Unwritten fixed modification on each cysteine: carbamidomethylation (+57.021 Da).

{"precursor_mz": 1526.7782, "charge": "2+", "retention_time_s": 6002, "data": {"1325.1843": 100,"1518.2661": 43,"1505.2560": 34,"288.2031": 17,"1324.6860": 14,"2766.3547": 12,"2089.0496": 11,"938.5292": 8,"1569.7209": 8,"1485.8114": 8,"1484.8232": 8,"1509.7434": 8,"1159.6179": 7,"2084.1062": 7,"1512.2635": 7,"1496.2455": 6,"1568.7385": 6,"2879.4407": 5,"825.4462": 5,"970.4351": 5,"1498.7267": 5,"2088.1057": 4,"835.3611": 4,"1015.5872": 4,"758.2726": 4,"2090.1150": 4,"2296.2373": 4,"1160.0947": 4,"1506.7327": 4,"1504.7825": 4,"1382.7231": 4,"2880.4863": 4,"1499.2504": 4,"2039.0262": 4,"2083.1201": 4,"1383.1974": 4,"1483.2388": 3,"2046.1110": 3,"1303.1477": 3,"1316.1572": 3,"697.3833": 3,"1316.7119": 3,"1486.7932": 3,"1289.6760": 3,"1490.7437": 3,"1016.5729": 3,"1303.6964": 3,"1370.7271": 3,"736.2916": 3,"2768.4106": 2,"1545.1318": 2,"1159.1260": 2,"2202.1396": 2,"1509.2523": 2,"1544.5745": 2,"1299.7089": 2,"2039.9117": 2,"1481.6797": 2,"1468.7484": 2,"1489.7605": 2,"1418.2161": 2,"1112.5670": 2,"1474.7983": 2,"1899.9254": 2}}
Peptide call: no confident match
Neutral mass: 3051.542 Da

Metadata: The sample derives from Homo sapiens. The sample: material: cells; extract: anti-Flag immunoprecipitation. Digestion protease: trypsin. Instrument: Q Exactive HF, HCD.